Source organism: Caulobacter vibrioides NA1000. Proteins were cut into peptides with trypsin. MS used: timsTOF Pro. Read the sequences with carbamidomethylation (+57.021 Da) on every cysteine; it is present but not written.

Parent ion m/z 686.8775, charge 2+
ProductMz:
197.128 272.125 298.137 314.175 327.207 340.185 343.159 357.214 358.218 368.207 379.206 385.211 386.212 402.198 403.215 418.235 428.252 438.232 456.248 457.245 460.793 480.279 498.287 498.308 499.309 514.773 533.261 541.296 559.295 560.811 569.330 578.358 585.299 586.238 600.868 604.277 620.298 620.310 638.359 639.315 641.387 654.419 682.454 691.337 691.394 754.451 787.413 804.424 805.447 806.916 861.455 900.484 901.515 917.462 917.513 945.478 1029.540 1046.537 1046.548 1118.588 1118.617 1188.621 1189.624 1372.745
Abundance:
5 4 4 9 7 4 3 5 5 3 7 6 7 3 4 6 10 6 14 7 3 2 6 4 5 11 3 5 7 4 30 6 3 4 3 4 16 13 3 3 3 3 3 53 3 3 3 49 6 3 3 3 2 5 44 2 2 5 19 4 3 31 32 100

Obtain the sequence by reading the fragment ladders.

The precursor has m/z 686.8775 and charge 2+, which gives a neutral mass of 1371.740 Da.

y series, reading in from the C-terminus, initial value water plus a proton (19.018):
y(n) 418.235: +399.217 = an unassigned stretch
y(n) 533.261: +115.026 = D
y(n) 620.298: +87.037 = S
y(n) 691.337: +71.039 = A
y(n) 804.424: +113.087 = L/I
y(n) 917.513: +113.089 = L/I
y(n) 1046.548: +129.035 = E
y(n) 1188.621: +142.073 = possibly A + A
Gap from the last y ion to MH+: 184.13 = possibly A + L/I

b ladder as read from the N-terminus, with a proton (1.007) as the base:
b(n) 327.207: +326.200 = an unassigned stretch
b(n) 456.248: +129.041 = E
b(n) 569.330: +113.082 = L/I

These steps get as far as {184.13}{142.073}ELLASD{399.217}, leaving the gaps open. L is written for L/I.

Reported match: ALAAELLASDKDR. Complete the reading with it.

AL accounts for the 184.13 gap (calc. 184.121).
AA accounts for the 142.073 gap (calc. 142.074).
KDR accounts for the 399.217 gap (calc. 399.223).
The peptide's calculated mass is 1371.736 Da.

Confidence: 99%
Assigned peaks: 272.13 is int. AAE, 327.21 is b_4+, 385.21 is int. LAAE, 402.20 is int. ASDK, 418.24 is y_3+, 428.25 is a_5+, 438.23 is b_5-H2O+, 456.25 is b_5+, 514.77 is y_9-H2O++, 533.26 is y_4+, 559.30 is y_10++, 569.33 is b_6+, 620.30 is y_5+, 691.34 is y_6+, 804.42 is y_7+, 900.48 is y_8-NH3+, 917.51 is y_8+, 1029.54 is y_9-NH3+, 1046.55 is y_9+, 1188.62 is y_11+, 1189.62 is y_11+ 13C, 1372.75 is prec+